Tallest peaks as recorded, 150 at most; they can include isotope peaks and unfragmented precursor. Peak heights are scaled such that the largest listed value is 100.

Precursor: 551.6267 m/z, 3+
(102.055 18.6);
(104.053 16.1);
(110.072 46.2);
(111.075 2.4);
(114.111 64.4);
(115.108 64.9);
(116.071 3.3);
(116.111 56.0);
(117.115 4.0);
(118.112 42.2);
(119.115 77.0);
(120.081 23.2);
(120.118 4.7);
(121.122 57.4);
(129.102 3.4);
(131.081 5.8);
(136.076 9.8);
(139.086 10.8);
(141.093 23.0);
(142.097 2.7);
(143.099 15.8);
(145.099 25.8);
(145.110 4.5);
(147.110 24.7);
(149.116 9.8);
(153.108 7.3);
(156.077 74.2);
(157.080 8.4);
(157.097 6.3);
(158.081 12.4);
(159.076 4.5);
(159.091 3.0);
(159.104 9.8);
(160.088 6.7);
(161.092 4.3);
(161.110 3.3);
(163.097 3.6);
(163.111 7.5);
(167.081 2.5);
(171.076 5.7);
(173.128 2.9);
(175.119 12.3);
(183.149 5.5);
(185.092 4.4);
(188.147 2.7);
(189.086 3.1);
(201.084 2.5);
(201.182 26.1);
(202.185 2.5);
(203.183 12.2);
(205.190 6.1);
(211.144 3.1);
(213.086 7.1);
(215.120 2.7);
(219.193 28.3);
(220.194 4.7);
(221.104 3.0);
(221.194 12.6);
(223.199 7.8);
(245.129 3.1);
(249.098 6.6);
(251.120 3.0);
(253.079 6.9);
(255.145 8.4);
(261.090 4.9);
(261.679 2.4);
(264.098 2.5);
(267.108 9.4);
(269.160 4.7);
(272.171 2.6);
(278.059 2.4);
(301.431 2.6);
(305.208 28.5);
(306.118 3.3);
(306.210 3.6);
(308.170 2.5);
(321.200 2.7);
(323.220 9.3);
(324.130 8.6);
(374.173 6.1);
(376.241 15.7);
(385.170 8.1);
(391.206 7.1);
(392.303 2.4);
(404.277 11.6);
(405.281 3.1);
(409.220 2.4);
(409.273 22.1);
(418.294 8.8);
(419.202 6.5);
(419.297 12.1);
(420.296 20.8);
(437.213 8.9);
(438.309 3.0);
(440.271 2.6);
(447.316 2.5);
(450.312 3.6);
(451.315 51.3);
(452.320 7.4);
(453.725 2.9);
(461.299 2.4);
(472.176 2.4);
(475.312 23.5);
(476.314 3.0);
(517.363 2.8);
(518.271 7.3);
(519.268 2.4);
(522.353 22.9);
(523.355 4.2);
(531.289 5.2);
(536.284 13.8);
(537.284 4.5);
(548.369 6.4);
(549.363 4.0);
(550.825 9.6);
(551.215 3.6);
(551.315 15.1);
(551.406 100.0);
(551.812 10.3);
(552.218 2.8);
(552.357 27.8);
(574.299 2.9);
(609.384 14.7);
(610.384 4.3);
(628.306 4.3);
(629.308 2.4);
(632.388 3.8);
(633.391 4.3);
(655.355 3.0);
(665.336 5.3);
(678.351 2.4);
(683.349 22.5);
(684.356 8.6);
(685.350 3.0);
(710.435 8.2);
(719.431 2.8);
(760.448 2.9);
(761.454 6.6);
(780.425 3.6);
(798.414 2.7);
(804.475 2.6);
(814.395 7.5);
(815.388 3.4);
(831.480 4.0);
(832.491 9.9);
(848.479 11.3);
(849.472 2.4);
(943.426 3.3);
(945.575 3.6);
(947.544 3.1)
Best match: EHGLVFMETSAK[+304.2054], 99%
Modifications: an iTRAQ 8-plex tag on K12; Elemental formula: C66[13C]7H117N18[15N]O22S; Error: +2.2 ppm; Explained intensity: 41%; Bond coverage: 10 of 11; Species: Penaeus vannamei; Observed mass: 1651.858 Da; Order not fixed by the main ion series: E1-H2
Peak labels: a1 (102.055), imm. M (104.053), imm. H (110.072), imm. H isotope (111.075), tag reporter (114.111), tag reporter (115.108), tag reporter (116.111), tag reporter (117.115), tag reporter (118.112), tag reporter (119.115), tag reporter (120.118), tag reporter (121.122), b2-H2O (249.098), y2 2+ (261.679), b2 (267.108), b3-H2O (306.118), internal HGL (308.170), b3 (324.130), a4 (409.220), b4-H2O (419.202), b4 (437.213), y1 (451.315), y1 isotope (452.320), b5-H2O (518.271), y2 (522.353), y2 isotope (523.355), b5 (536.284), b5 isotope (537.284), y3 (609.384), y3 isotope (610.384), a6 (655.355), b6-H2O (665.336), b6 (683.349), b6 isotope (684.356), y4 (710.435), b7 (814.395), b8 (943.426)

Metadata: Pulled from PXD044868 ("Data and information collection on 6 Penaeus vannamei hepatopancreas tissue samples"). The sample was prepared from Penaeus vannamei. The sample: material: hepatopancreas; treatment: white spot syndrome virus infection; time: 12 h post infection. The peptides come from proteins digested with trypsin. Analysis was carried out on Q Exactive HF.